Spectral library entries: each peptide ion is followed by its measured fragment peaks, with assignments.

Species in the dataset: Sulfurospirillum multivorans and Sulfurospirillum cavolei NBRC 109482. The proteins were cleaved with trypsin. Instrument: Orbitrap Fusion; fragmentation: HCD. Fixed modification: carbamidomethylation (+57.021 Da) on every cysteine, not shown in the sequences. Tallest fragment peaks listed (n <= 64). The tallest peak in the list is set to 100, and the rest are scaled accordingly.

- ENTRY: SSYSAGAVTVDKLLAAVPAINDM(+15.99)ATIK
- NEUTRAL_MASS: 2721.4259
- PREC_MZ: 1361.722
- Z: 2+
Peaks
129.102|5% (y1-18),
136.076|5% (imm. Y),
151.358|5%,
173.452|33%,
173.456|4%,
361.244|8% (y3),
432.282|7% (y4),
478.193|5% (b5-18),
511.252|6% (internal PAIND),
515.318|6% (y5-64),
579.317|17% (y5),
588.242|5%,
606.252|12% (b7-18),
618.290|4%,
619.347|5%,
624.263|13% (b7),
670.413|4%,
687.310|6%,
694.345|5% (y6),
705.321|10% (b8-18),
711.441|7%,
723.331|14% (b8),
744.389|6% (y7-64),
788.359|7%,
806.368|15% (b9-18),
808.387|14% (y7),
812.361|5%,
812.489|4%,
824.379|9% (b9),
905.437|11% (b10-18),
911.559|11%,
921.472|5% (y8),
923.447|5% (b10),
925.446|4%,
930.536|4%,
1025.562|38% (y10-64),
1038.475|6% (b11),
1089.561|100% (y10),
1124.629|8% (y11-64),
1138.685|5%,
1166.574|4% (b12),
1188.631|20% (y11),
1195.667|7% (y12-64),
1259.666|20% (y12),
1261.648|5% (b13-18),
1266.707|11% (y13-64),
1279.653|24% (b13),
1302.718|7%,
1320.714|4%,
1329.721|76% (precursor-64^2),
1331.708|13%,
1343.798|5%,
1352.715|9% (precursor-18^2),
1367.702|9%,
1379.794|9% (y14-64),
1392.738|21% (b14),
1443.791|13% (y14),
1463.775|12% (b15),
1468.745|5%,
1534.810|10% (b16),
1556.875|8% (y15),
1633.880|32% (b17),
1684.961|6% (y16),
1799.988|6% (y17)
Probability: 0.99

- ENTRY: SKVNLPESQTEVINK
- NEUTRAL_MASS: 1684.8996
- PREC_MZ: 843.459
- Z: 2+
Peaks
129.102|29% (y1-18),
136.076|5%,
147.113|6% (y1),
173.454|11%,
175.119|4%,
198.124|4% (b2-18),
214.119|7% (internal VN),
216.134|26% (b2),
226.119|5%,
228.134|4% (internal NL),
244.129|6% (y2-17),
244.166|9%,
254.150|10%,
256.165|4%,
261.156|23% (y2),
297.192|14% (b3-18),
315.203|17% (b3),
327.203|8% (internal VNL),
333.188|3%,
374.240|14% (y3),
384.225|4%,
412.219|11% (b4-17),
429.246|8% (b4),
438.271|5%,
442.193|3% (internal PESQ),
443.262|4%,
455.298|5% (y4-18),
466.266|3%,
473.308|8% (y4),
483.293|9%,
514.335|13% (a5),
524.320|5% (b5-18),
525.304|12% (b5-17),
542.330|36% (b5),
572.797|5% (y10^2),
600.299|16%,
602.352|4% (y5),
672.284|7% (internal PESQTE),
703.399|5% (y6),
753.343|3%,
771.353|11%,
790.370|5%,
834.455|4% (precursor-18^2),
834.949|9% (precursor-17^2),
884.437|10%,
918.490|7% (y8),
998.478|3%,
1033.457|3%,
1034.458|6%,
1047.534|4% (y9),
1126.575|3% (y10-18),
1127.560|5% (y10-17),
1144.585|100% (y10),
1163.502|4%,
1213.605|6% (b11),
1249.530|5%,
1250.533|14%,
1257.669|10% (y11),
1312.677|9% (b12),
1371.712|18% (y12),
1413.597|5%,
1425.758|5% (b13),
1447.736|4%,
1470.782|8% (y13)
Probability: 0.99